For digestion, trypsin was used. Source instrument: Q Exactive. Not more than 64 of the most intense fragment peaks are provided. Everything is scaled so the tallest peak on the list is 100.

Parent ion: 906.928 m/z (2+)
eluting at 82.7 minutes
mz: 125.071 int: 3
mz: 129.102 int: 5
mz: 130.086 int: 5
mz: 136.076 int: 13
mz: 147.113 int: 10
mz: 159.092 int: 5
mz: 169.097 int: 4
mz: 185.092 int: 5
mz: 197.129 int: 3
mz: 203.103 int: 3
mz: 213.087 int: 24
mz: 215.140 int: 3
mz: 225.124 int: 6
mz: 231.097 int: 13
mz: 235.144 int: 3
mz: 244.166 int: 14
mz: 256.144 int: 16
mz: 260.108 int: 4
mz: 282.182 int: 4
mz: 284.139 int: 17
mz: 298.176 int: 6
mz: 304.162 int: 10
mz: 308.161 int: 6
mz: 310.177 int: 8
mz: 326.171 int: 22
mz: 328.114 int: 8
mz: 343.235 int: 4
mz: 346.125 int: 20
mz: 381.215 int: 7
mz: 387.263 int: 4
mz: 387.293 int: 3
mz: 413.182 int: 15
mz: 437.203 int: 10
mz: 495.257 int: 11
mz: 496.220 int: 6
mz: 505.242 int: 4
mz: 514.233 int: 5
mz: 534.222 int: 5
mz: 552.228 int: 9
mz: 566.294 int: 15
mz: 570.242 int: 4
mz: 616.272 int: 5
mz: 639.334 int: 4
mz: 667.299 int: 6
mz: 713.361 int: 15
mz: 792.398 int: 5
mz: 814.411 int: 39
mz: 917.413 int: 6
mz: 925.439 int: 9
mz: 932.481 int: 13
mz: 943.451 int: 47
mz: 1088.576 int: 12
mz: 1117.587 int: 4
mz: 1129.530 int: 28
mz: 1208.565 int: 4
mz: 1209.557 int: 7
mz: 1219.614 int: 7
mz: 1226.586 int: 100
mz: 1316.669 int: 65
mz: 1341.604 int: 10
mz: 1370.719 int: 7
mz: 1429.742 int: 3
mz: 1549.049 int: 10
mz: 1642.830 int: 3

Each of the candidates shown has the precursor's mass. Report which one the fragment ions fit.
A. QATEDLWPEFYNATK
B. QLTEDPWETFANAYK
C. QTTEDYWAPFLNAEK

QLTEDPWETFANAYK, option B.

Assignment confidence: 0.99
Matched peaks: y1-H2O (129.102) | y1-NH3 (130.086) | immonium Y (136.076) | y1 (147.113) | immonium W (159.092) | internal-DP-CO (185.092) | internal-LT-H2O (197.129) | internal-TE-CO (203.103) | internal-DP (213.087) | internal-LT (215.140) | b2-NH3 (225.124) | internal-TE (231.097) | internal-PW-CO (256.144) | internal-PW (284.139) | y2 (310.177) | b3-NH3 (326.171) | internal-TED-H2O (328.114) | internal-TED (346.125) | y3 (381.215) | internal-PWE (413.182) | y4 (495.257) | internal-PWET (514.233) | y5 (566.294) | b5-NH3 (570.242) | b6-NH3 (667.299) | y6 (713.361) | y7 (814.411) | y8-H2O (925.439) | y8 (943.451) | y9 (1129.530) | y10-H2O (1208.565) | y10-NH3 (1209.557) | y10 (1226.586) | y11 (1341.604)